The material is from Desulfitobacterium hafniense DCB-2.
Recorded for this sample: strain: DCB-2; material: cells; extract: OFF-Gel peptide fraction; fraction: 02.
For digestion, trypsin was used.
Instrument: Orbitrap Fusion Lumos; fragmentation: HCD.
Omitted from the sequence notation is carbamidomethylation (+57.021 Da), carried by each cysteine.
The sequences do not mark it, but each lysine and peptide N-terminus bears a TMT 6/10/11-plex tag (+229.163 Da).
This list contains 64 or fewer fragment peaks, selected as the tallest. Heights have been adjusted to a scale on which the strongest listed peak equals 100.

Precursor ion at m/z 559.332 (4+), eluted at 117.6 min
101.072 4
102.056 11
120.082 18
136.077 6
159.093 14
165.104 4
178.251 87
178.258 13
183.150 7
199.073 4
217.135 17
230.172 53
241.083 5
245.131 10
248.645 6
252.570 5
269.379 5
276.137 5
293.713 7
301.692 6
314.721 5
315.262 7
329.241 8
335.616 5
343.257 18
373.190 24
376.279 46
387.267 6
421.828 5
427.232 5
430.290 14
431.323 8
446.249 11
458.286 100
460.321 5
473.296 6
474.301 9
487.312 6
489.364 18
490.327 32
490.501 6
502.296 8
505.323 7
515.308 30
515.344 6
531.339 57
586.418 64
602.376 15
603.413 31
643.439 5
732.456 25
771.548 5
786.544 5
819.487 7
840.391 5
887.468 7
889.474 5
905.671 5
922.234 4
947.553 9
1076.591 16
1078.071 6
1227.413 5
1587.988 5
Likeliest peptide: LFLESQEPFQVTPLK
Certainty: 50%
Also possible: IFLESQEPFQVTPLK - 50%
I/L variants: identical fragment masses.
Precursor neutral mass: 2233.299 Da
Fragment annotation for the leading candidate:
101.072 4 Imm-Q
102.056 11 Imm-E
120.082 18 Imm-F
136.077 6 unassigned
159.093 14 unassigned
165.104 4 unassigned
178.251 87 unassigned
178.258 13 unassigned
183.150 7 unassigned
199.073 4 unassigned
217.135 17 unassigned
230.172 53 tag ion
241.083 5 unassigned
245.131 10 unassigned
248.645 6 unassigned
252.570 5 unassigned
269.379 5 unassigned
276.137 5 unassigned
293.713 7 y3^2+
301.692 6 unassigned
314.721 5 unassigned
315.262 7 a1
329.241 8 unassigned
335.616 5 unassigned
343.257 18 b1
373.190 24 internal PFQ
376.279 46 y1
387.267 6 unassigned
421.828 5 unassigned
427.232 5 unassigned
430.290 14 unassigned
431.323 8 unassigned
446.249 11 unassigned
458.286 100 unassigned
460.321 5 unassigned
473.296 6 unassigned
474.301 9 unassigned
487.312 6 unassigned
489.364 18 y2
490.327 32 b2
490.501 6 unassigned
502.296 8 unassigned
505.323 7 unassigned
515.308 30 unassigned
515.344 6 unassigned
531.339 57 y7^2+
586.418 64 y3
602.376 15 unassigned
603.413 31 b3
643.439 5 unassigned
732.456 25 b4
771.548 5 unassigned
786.544 5 y5
819.487 7 b5
840.391 5 unassigned
887.468 7 unassigned
889.474 5 unassigned
905.671 5 unassigned
922.234 4 unassigned
947.553 9 b6
1076.591 16 b7
1078.071 6 unassigned
1227.413 5 unassigned
1587.988 5 unassigned